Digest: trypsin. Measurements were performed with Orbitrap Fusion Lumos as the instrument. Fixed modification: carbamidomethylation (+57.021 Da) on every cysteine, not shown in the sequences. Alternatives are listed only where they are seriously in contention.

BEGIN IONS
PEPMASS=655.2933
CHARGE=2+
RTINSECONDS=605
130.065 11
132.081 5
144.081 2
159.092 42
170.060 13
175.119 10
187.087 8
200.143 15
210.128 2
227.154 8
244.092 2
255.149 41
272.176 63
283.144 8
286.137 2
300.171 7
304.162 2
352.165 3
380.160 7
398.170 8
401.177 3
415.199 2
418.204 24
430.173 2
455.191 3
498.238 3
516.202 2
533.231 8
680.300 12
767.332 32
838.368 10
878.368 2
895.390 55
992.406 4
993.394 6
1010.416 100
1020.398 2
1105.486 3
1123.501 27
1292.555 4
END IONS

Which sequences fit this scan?
WLDGASFDNER
Est. probability: 0.99

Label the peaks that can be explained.
W immonium = 159.09 | y(1) = 175.12 | int NE = 244.09 | a(2) = 272.18 | b(2) = 300.17 | y(2) = 304.16 | y(3)-17 = 401.18 | b(3) = 415.20 | y(3) = 418.20 | y(4)-17 = 516.20 | y(4) = 533.23 | y(5) = 680.30 | y(6) = 767.33 | y(7) = 838.37 | y(8)-17 = 878.37 | y(8) = 895.39 | y(9)-18 = 992.41 | y(9)-17 = 993.39 | y(9) = 1010.42 | y(10)-18 = 1105.49 | y(10) = 1123.50

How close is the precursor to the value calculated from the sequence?
The calculated m/z comes out at 655.2940, for an error of -1.1 ppm.

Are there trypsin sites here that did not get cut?
Zero.

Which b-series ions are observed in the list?
b2 and b3.